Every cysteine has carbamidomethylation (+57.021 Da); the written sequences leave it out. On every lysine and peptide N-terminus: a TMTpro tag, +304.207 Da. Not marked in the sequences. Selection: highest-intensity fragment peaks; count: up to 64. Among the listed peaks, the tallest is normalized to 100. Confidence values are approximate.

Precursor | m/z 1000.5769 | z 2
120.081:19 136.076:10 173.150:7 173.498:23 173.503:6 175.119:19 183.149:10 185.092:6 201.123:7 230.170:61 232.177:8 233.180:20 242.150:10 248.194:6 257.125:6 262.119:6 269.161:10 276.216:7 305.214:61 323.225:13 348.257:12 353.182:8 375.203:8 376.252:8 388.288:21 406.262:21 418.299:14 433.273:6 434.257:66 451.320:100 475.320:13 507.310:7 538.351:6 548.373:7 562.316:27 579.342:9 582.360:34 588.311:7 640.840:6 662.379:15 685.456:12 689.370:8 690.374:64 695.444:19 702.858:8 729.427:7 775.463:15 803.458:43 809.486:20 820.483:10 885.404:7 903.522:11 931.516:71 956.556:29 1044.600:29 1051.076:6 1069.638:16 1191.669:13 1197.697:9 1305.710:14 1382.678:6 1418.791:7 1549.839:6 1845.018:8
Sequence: EQQLQIFNLMK, almost certain, 99%
Mods: only the fixed ones
Calculated mass: 1999.1422 Da
Precursor error: -1.5 ppm
Matched intensity: 64%
Bond coverage: 10 of 10
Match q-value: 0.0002
Protein: Regulator of G-protein signaling 12 (Rgs12, O08774)
Location: 805-815
Species: Rattus norvegicus
Neutral mass: 1999.139 Da
Stretches of unproven order: none
Interpreted peaks:
120.081 19 imm F
136.076 10 ?
173.150 7 ?
173.498 23 ?
173.503 6 ?
175.119 19 ?
183.149 10 ?
185.092 6 ?
201.123 7 ?
230.170 61 ?
232.177 8 ?
233.180 20 ?
242.150 10 internal QL
248.194 6 ?
257.125 6 internal QQ
262.119 6 internal FN
269.161 10 ?
276.216 7 ?
305.214 61 whole tag
323.225 13 ?
348.257 12 ?
353.182 8 ?
375.203 8 internal IFN
376.252 8 ?
388.288 21 ?
406.262 21 a1
418.299 14 ?
433.273 6 ?
434.257 66 b1
451.320 100 y1
475.320 13 ?
507.310 7 ?
538.351 6 ?
548.373 7 ?
562.316 27 b2
579.342 9 ?
582.360 34 y2
588.311 7 ?
640.840 6 ?
662.379 15 a3
685.456 12 ?
689.370 8 ?
690.374 64 b3
695.444 19 y3
702.858 8 ?
729.427 7 ?
775.463 15 a4
803.458 43 b4
809.486 20 y4
820.483 10 ?
885.404 7 ?
903.522 11 a5
931.516 71 b5
956.556 29 y5
1044.600 29 b6
1051.076 6 ?
1069.638 16 y6
1191.669 13 b7
1197.697 9 y7
1305.710 14 b8
1382.678 6 ?
1418.791 7 b9
1549.839 6 b10
1845.018 8 ?

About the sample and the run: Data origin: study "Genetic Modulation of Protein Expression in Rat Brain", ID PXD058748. Sample: Rattus norvegicus. Sample details: material: whole brain. Peptides were produced with trypsin as the protease. Spectra from Orbitrap Fusion, fragmentation method HCD.